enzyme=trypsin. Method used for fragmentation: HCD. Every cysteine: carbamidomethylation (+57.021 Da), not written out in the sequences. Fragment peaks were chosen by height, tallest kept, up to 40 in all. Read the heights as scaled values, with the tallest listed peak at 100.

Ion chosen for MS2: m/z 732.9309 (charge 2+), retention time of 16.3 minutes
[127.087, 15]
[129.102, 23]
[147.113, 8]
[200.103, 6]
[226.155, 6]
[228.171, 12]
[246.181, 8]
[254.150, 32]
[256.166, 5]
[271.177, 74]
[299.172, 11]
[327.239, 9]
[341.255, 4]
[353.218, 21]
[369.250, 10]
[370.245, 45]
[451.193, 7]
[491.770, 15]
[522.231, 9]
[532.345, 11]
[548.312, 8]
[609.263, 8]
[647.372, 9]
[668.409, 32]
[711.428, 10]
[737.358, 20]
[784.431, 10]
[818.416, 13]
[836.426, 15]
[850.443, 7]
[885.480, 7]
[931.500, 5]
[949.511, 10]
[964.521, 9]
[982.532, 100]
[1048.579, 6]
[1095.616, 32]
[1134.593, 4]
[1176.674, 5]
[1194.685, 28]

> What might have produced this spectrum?
* [+43.0058]-VKVLPTHDASKVK (prob. 0.99)

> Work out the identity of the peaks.
y(1)-H2O+: 129.102
y(1)+: 147.113
y(2)-H2O+: 228.171
y(2)+: 246.181
b(2)-NH3+: 254.150
b(2)+: 271.177
int. KVL: 341.255
b(3)-NH3+: 353.218
b(3)+: 370.245
int. PTHD: 451.193
y(9)++: 491.770
int. PTHDA: 522.231
y(5)+: 532.345
y(10)++: 548.312
int. PTHDAS: 609.263
y(6)+: 647.372
y(7)+: 784.431
y(8)+: 885.480
y(9)-H2O+: 964.521
y(9)+: 982.532
y(10)+: 1095.616
y(11)-H2O+: 1176.674
y(11)+: 1194.685

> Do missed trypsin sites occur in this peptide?
2 in total, after K2 and K11.